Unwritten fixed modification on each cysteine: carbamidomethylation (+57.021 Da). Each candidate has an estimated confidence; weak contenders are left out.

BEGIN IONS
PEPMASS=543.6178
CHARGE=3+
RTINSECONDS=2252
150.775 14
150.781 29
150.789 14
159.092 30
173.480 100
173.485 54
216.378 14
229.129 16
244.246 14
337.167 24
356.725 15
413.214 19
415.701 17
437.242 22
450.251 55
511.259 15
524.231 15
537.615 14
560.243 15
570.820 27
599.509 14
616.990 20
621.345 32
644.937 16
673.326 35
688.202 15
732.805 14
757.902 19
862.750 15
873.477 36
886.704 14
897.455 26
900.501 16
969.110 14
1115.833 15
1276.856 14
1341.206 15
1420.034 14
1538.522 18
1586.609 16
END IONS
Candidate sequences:
1. GGSWTAPVPNKGDSKK, probability 0.90
Molecular formula: C71H113N21O23
Monoisotopic mass: 1627.8318 Da
Matched intensity: 22%
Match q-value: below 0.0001
Observed mass: 1627.832 Da
Interpreted peaks:
m/z 873.477: y8
m/z 437.242: y8²⁺
m/z 570.820: y11²⁺ +APV
m/z 621.345: y12²⁺ +T
m/z 757.902: y14²⁺ +SW
m/z 560.243: b6
m/z 537.615: parent-H2O³⁺
m/z 159.092: Imm-W

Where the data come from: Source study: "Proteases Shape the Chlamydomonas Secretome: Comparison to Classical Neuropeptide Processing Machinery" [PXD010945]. Species: Chlamydomonas reinhardtii. Conditions of this sample: material: soluble secretome of mating gametes; extract: SDS-PAGE gel slice, tryptic digest. Enzymatic digestion was performed using trypsin. Note that the data were acquired on Orbitrap Fusion with HCD fragmentation.